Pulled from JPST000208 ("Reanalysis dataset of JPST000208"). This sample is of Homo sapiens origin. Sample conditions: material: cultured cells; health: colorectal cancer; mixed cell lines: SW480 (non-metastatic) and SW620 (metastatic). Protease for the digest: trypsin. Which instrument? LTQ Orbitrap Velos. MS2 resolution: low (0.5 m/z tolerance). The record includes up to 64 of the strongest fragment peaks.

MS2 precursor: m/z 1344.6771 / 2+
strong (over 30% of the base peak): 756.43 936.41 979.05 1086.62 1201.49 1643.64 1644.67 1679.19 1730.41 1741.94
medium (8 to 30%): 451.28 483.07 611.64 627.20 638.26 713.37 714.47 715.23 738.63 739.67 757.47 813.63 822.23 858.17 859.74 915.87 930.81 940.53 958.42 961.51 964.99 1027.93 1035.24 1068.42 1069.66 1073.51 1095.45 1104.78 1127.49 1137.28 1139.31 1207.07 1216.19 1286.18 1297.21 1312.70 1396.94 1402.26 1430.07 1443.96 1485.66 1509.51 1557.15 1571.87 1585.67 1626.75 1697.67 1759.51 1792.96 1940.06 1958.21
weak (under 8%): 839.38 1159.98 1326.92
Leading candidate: [-17.0265]-QQIESYPTDSILEDQSDQRVIIK
Est. probability: 0.90
PTMs: cyclisation to pyroglutamate on the N-terminus
Calculated monoisotopic mass: 2687.3290 Da
Precursor error: +4.0 ppm
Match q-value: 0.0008
Protein's organism: Homo sapiens
Observed mass: 2687.340 Da
Interpreted peaks: y6 at 756.43 | y8 at 958.42 | y9 at 1086.62 | y10 at 1201.49 | y14 at 1643.64 | y14 2+ at 822.23 | y17 2+ at 979.05 | b15 at 1730.41 | y9-H2O at 1068.42 | y14-NH3 at 1626.75 | b6-NH3 at 715.23 | b14-NH3 at 1585.67 | y6 iso1 at 757.47 | y14 iso1 at 1644.67